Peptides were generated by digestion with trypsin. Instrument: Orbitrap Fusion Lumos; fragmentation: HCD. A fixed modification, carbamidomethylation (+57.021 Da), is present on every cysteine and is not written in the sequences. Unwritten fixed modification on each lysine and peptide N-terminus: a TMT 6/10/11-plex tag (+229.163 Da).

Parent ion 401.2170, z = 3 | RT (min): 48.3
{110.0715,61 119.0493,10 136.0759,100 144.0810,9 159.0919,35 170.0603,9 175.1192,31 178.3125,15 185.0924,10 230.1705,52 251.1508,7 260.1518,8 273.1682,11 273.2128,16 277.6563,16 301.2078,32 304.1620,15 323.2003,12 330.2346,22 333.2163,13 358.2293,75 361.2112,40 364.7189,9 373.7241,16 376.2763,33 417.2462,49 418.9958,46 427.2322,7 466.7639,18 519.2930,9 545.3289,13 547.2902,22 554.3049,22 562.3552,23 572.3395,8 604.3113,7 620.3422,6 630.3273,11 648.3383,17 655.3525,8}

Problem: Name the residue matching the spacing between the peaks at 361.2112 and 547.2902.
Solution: Delta = 186.0790; match: tryptophan (W) (residue mass 186.0793).

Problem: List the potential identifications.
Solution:
1) MWTHLER 0.99

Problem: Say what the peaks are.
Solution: [(110.07, "immonium H"), (159.09, "immonium W"), (175.12, "y1"), (230.17, "cleaved tag"), (277.66, "y4++"), (304.16, "y2"), (333.22, "a1"), (361.21, "b1"), (417.25, "y3"), (519.29, "a2"), (547.29, "b2"), (554.30, "y4"), (620.34, "a3"), (630.33, "b3-H2O"), (648.34, "b3"), (655.35, "y5")]

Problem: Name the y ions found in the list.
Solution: y1, y2, y3, y4 and y5.

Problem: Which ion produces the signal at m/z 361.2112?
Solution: Identity of m/z 361.2112: b1 - the first residue (M), charge 1+.

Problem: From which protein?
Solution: GTP binding protein-like (HFLX, Q9FJM0), residues 252 to 258 (not unique: other genes encoding it, 1).

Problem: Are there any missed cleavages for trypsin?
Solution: No site was missed.